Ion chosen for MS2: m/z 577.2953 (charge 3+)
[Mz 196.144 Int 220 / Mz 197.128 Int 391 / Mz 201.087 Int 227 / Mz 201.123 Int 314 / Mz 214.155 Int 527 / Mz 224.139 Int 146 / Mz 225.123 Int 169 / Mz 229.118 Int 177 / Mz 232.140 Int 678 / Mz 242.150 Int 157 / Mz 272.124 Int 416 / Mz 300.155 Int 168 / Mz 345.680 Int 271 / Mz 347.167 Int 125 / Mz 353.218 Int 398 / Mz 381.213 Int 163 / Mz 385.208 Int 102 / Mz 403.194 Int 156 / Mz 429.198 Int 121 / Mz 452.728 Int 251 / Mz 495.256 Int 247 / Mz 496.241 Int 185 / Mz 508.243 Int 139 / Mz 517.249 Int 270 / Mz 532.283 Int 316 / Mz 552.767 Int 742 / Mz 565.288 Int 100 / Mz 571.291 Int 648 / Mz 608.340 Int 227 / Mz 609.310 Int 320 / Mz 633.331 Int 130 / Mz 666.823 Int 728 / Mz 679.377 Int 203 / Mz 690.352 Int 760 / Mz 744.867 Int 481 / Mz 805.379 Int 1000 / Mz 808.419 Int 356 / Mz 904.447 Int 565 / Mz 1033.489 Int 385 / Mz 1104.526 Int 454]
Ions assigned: 232.140 y2 +GR, 347.167 y3 +D, 532.283 y5 +GK, 633.331 y6 +T, 690.352 y7 +G, 345.680 y7++, 805.379 y8 +D, 403.194 y8++, 904.447 y9 +V, 452.728 y9++, 1033.489 y10 +E, 517.249 y10++, 1104.526 y11 +A, 552.767 y11++, 609.310 y12++ +I, 666.823 y13++ +D, 744.867 y15++ +GV, 242.150 b2 +QL, 508.243 y10-H2O++, 224.139 b2-H2O, 225.123 b2-NH3, 381.213 b4-NH3, 495.256 b5-H2O, 496.241 b5-NH3, 608.340 b6-H2O, 679.377 b7-H2O, 808.419 b8-H2O, 214.155 a2, 571.291 precursor-H2O+++, 201.087 int. AE, 201.123 int. DI-CO, 229.118 int. DI, 272.124 int. GVD, 300.155 int. DIA, 385.208 int. LGVD, 429.198 int. DIAE
Possible identities: {"QLGVDIAEVDGTGKDGR": "99%"}
PTMs: none | Monoisotopic mass: 1728.8642 Da | Mass error: -0.1 ppm | Share of listed intensity explained: 92% | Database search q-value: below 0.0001 | Order not shown by the fragments: Q1-L2, G3-V4, G13-K14, G16-R17

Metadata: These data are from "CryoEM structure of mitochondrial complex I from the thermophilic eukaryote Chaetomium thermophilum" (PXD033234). Origin (species): Thermochaetoides thermophila. Conditions of this sample: material: purified mitochondrial complex I. The proteins were cleaved with trypsin. Which instrument and fragmentation? Orbitrap Fusion Lumos and HCD.